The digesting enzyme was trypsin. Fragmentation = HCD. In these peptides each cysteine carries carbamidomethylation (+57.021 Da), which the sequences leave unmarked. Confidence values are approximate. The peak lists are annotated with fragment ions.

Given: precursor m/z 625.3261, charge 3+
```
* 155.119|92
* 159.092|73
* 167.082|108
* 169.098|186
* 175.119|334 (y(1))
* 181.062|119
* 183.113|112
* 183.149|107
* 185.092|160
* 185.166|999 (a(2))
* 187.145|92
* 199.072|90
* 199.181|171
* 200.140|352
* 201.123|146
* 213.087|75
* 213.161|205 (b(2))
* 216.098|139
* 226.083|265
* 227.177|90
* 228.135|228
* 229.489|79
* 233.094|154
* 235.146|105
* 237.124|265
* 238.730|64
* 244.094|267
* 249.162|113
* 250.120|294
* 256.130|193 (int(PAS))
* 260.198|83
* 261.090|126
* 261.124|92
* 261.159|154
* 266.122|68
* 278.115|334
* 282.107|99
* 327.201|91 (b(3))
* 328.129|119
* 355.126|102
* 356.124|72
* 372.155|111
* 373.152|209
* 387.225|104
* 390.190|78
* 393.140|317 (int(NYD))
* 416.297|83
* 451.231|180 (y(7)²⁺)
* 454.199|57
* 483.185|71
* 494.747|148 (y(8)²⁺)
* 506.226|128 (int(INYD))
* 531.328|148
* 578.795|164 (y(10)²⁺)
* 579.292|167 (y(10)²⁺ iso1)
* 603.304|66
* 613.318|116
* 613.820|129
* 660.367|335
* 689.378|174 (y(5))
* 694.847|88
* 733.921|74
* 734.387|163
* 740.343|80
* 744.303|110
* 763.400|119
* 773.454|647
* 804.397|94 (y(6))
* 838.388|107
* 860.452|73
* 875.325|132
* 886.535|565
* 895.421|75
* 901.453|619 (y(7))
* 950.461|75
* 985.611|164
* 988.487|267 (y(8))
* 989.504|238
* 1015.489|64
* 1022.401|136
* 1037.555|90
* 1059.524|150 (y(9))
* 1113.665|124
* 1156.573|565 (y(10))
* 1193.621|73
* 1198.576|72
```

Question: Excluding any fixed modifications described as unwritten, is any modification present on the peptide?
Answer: Negative.

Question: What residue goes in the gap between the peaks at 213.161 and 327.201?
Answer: Delta = 114.040; match: asparagine (N) (residue mass 114.043).

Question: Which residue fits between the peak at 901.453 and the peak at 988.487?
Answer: Gap of 87.034 observed, consistent with residue mass 87.032 for serine (S).

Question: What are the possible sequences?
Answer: VINYDLPASPDTYIHR (highly likely, 90%)